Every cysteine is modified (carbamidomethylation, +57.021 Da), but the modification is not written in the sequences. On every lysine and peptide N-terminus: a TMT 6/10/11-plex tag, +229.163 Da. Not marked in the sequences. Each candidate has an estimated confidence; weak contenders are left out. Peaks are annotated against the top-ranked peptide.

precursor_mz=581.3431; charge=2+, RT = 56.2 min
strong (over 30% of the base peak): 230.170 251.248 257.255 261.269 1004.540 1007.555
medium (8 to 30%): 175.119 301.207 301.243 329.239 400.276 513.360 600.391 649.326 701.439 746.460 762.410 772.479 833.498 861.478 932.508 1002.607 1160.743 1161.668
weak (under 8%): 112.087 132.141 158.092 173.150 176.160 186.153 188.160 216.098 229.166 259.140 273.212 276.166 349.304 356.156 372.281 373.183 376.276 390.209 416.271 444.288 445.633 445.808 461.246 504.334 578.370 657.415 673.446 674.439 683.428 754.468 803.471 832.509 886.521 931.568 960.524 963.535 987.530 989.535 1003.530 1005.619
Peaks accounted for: 175.12 is y1, 276.17 is y2, 390.21 is y3, 461.25 is y4, 649.33 is y6, 762.41 is y7, 861.48 is y8, 301.21 is b1, 400.28 is b2, 513.36 is b3, 600.39 is b4, 701.44 is b5, 772.48 is b6, 886.52 is b7, 158.09 is y1-NH3, 259.14 is y2-NH3, 373.18 is y3-NH3, 683.43 is b5-H2O, 754.47 is b6-H2O, 273.21 is a1, 372.28 is a2, 673.45 is a5, 112.09 is immonium R-NH3, 230.17 is tag ion
First choice: AVLSTANTR (confident)
Monoisotopic mass: 1160.6716 Da; Precursor error: +0.0 ppm; Neutral mass: 1160.672 Da; Order taken from the database: none

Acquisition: Organism: Mytilus galloprovincialis. Sample details: run type: fraction series; material: gills; mixed conditions: control, solvent control (acetone) and TDCPP 10 µg/L at 7 and 28 days; extract: high pH reversed-phase peptide fraction; fraction: fraction 6. Digest: trypsin. The mass spectrometer was LTQ Orbitrap Elite.